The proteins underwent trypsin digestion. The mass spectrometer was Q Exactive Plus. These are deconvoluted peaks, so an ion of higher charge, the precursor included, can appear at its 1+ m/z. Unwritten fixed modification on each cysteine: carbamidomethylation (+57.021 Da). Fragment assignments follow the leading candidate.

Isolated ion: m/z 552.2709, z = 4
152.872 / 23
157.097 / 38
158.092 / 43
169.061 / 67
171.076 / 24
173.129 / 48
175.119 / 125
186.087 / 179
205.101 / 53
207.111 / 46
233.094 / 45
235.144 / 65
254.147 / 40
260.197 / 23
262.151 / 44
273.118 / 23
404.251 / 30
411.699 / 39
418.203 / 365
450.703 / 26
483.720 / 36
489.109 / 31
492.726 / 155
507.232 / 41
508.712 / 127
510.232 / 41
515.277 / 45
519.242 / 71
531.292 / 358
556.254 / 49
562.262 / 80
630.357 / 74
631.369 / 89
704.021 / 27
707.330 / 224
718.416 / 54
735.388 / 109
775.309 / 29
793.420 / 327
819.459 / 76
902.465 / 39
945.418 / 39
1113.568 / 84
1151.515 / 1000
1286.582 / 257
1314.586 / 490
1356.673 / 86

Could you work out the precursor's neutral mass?
2205.054 Da; that is (m/z − 1.00728) times 4.

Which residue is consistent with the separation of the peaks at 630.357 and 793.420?
Gap 163.063: tyrosine (Y), residue mass 163.063.

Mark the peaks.
mz,ion
175.12,y1
418.20,y4
531.29,y5
630.36,y6
793.42,y7
411.70,b7++
519.24,b9++
1151.52,b10
1314.59,b11
707.33,b12++
158.09,y1-NH3
273.12,y2-NH3
510.23,b9-H2O++
1286.58,a11
186.09,int(AN)

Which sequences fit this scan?
RDVEHANTNNYVYVIGADR (confidence 0.99)

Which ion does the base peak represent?
Identity of m/z 1151.515: b10 - the first 10 residues (RDVEHANTNN), charge 1+.

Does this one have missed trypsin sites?
1, located after R1.